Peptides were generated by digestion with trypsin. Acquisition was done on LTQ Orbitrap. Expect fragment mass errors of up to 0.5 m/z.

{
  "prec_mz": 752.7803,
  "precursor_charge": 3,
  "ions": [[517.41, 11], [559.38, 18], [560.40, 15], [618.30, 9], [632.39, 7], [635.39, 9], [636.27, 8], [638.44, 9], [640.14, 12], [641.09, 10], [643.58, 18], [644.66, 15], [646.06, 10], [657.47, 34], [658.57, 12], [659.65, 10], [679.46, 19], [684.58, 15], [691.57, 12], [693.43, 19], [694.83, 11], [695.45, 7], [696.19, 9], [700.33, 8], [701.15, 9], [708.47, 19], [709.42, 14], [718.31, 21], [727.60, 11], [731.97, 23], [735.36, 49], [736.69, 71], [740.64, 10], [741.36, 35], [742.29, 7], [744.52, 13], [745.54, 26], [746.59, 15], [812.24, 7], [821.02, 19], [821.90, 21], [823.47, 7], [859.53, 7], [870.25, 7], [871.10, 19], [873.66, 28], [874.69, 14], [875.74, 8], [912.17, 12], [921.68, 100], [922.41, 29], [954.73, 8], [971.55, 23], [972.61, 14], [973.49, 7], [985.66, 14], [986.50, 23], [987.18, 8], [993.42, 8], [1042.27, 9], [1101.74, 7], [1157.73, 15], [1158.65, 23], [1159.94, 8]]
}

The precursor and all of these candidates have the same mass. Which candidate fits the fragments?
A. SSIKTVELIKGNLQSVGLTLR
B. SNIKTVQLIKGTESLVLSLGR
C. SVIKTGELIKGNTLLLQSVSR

Option A, SSIKTVELIKGNLQSVGLTLR. A count of matched b and y ions gives 13 for A, 4 for B and 2 for C.

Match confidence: confident
Fragment annotation: 517.41 = b5, 559.38 = y5, 643.58 = y12^2, 657.47 = y18^3 or b19^3, 700.33 = y13^2, 745.54 = y7 or b7, 812.24 = y15-H2O^2, 821.02 = y15^2, 873.66 = y8, 874.69 = y8 13C, 971.55 = b9, 972.61 = b9 13C, 986.50 = y9, 1157.73 = y11